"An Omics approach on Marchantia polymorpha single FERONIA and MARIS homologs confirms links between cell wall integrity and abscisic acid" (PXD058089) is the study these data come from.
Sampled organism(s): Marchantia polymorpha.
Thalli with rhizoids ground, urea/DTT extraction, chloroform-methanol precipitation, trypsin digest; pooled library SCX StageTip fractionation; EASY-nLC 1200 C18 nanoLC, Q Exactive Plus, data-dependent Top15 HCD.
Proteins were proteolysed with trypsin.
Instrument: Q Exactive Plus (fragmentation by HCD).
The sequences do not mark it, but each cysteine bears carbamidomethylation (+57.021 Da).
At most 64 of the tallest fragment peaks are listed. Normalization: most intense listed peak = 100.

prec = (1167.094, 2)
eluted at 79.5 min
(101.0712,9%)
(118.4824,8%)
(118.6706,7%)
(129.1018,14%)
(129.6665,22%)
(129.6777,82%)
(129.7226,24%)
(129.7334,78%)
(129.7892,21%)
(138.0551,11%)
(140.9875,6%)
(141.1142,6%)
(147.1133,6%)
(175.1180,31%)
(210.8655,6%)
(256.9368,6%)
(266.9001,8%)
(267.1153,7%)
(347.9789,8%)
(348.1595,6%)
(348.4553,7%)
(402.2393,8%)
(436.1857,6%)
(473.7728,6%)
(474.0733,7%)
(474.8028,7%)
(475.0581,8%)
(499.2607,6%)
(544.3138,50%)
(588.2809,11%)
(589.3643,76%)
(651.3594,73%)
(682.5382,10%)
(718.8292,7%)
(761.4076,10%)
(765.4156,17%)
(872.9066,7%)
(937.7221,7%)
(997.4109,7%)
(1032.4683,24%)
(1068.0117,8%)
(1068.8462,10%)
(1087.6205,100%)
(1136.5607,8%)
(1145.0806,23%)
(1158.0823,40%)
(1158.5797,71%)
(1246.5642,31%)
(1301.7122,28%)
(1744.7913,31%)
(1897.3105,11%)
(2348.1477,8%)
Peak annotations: y1 175.1180 | y5 589.3643 | y7 761.4076 | y10 1087.6205 | y10²⁺ 544.3138 | y12 1301.7122 | y12²⁺ 651.3594 | y14²⁺ 765.4156 | b5 588.2809 | b9 1032.4683 | b11 1246.5642 | b16 1744.7913 | b16²⁺ 872.9066 | p-H2O²⁺ 1158.0823 | p-NH3²⁺ 1158.5797 | imm(Q) 101.0712
What it could be:
1) ISQVCSELDVDGLRGDIVTTR - strong, 90%
Bond coverage: 7 of 20
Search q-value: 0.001